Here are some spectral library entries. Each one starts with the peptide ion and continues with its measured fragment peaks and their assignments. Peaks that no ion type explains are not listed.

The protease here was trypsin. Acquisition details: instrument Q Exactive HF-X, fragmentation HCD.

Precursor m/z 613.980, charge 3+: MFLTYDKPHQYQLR
136.076;42% = imm Y
175.119;6% = y1
187.144;8% = int. LT-28
215.138;9% = int. LT
233.165;5% = int. FL-28
237.123;12% = int. TY-28
244.129;16% = int. DK
251.122;100% = a2
261.160;6% = int. FL
265.117;6% = int. TY
279.117;30% = b2
380.142;5% = int. TYD
416.259;6% = y3
422.724;7% = y6^2
471.251;13% = y7^2
493.227;6% = int. LTYD
535.299;21% = y8^2
579.323;12% = y4
592.810;8% = y9^2
593.312;9% = y9^2 13C
674.345;18% = y10^2
715.857;7% = y11-18^2
724.867;48% = y11^2
772.899;7% = y12-17^2
781.408;41% = y12^2
854.938;13% = y13^2
941.493;79% = y7
1184.612;7% = y9
How sure: 99%

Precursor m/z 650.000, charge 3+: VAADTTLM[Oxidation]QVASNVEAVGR
143.118;41% = a2
171.112;55% = b2
175.119;57% = y1
232.139;23% = y2
242.149;25% = b3
258.146;17% = int. VAS
384.236;16% = y4-18
402.245;36% = y4
531.288;72% = y5
630.352;28% = y6
744.396;19% = y7
831.435;72% = y8
885.434;27% = y9-17
902.471;100% = y9
How sure: 99%

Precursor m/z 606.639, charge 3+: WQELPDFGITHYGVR
136.075;16% = imm Y
159.091;100% = imm W
175.119;26% = y1
298.119;19% = b2-17
315.145;13% = b2
331.207;15% = y3
360.157;11% = int. PDF
366.692;11% = y6^2
417.176;12% = int. PDFG
444.184;15% = b3
451.749;14% = y8^2
494.273;23% = y4
525.280;34% = y9^2
622.312;11% = y11-18^2
631.323;92% = y5
687.866;8% = y12^2
732.379;57% = y6
807.896;12% = y14-17^2
902.483;39% = y8
1049.541;24% = y9
1164.573;17% = y10
1261.617;28% = y11
How sure: 99%

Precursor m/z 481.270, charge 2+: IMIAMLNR
86.097;100% = imm L/I
87.056;4% = imm N
104.053;4% = imm M
157.133;4% = int. IA-28
175.119;7% = y1
185.128;4% = int. IA
200.139;26% = int. LN-28
217.136;34% = a2
228.134;5% = int. LN
245.132;18% = b2
402.246;2% = y3
533.284;7% = y4
604.323;18% = y5
717.409;22% = y6
848.447;5% = y7
How sure: 99%

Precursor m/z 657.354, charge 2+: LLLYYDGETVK
102.055;15% = imm E
129.102;38% = y1-18
130.086;20% = y1-17
136.075;52% = imm Y
147.113;41% = y1
199.180;98% = a2
227.174;100% = b2
340.257;13% = b3
347.228;13% = y3
533.289;24% = y5
648.323;22% = y6
811.378;50% = y7
956.441;7% = y8-18
974.443;44% = y8
1087.530;43% = y9
How sure: 99%

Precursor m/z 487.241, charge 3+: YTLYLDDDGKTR
136.075;100% = imm Y
175.119;21% = y1
237.123;19% = a2
247.106;9% = b2-18
265.118;9% = b2
276.165;7% = y2
360.194;5% = b3-18
460.226;17% = y8^2
461.282;8% = y4
541.758;12% = y9^2
576.307;6% = y5
691.337;11% = y6
806.363;25% = y7
919.447;18% = y8
1082.499;7% = y9
How sure: 99%